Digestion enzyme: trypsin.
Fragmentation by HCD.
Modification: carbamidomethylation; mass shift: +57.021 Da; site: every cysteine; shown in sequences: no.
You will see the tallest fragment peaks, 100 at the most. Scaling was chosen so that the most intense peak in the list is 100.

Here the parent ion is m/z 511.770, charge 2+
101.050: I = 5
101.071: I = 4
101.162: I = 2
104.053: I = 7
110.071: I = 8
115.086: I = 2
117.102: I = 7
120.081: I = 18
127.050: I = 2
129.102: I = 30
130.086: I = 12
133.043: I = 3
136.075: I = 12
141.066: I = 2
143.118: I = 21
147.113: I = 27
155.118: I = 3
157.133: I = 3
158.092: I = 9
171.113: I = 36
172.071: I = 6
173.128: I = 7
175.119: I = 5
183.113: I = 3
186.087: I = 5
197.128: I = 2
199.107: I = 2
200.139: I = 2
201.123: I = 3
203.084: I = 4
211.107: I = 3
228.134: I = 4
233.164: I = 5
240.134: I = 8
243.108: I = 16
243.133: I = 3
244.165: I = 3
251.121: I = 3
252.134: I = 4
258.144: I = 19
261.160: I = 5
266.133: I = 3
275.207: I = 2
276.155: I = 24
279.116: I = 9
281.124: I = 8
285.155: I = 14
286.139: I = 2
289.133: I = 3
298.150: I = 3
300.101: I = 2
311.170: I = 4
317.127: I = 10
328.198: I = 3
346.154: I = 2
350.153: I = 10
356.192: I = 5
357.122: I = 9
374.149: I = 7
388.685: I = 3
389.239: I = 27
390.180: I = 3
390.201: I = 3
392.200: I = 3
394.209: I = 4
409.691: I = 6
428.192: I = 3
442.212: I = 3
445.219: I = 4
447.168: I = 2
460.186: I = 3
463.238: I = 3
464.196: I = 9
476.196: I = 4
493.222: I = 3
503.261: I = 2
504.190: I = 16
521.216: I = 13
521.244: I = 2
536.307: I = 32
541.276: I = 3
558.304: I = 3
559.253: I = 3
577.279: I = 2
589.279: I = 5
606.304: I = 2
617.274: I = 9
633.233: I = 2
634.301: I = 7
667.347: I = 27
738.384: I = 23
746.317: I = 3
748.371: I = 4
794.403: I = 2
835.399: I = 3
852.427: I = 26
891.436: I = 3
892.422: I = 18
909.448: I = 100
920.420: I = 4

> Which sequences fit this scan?
- IGNAMFIEK - 99%

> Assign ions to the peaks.
y1 147.113
y2 276.155
y3 389.239
y4 536.307
y5 667.347
y6 738.384
y7 852.427
y8 909.448
b2 171.113
b3 285.155
b4 356.192
b6 634.301
y1-H2O 129.102
y1-NH3 130.086
y2-H2O 258.144
y7-NH3 835.399
y8-H2O 891.436
y8-NH3 892.422
b6-NH3 617.274
a2 143.118
a4 328.198
a6 606.304
precursor-NH3++ 503.261
int NA-CO 158.092
int GN 172.071
int NA 186.087
int AM 203.084
int FI-CO 233.164
int GNA 243.108
int IE 243.133
int MF-CO 251.121
int FI 261.160
int MF 279.116
int NAM 317.127
int AMF 350.153
int GNAM 374.149
int FIE 390.201
int MFI 392.200
int AMFI 463.238
int NAMF 464.196
int MFIE 521.244
imm(M) 104.053
imm(F) 120.081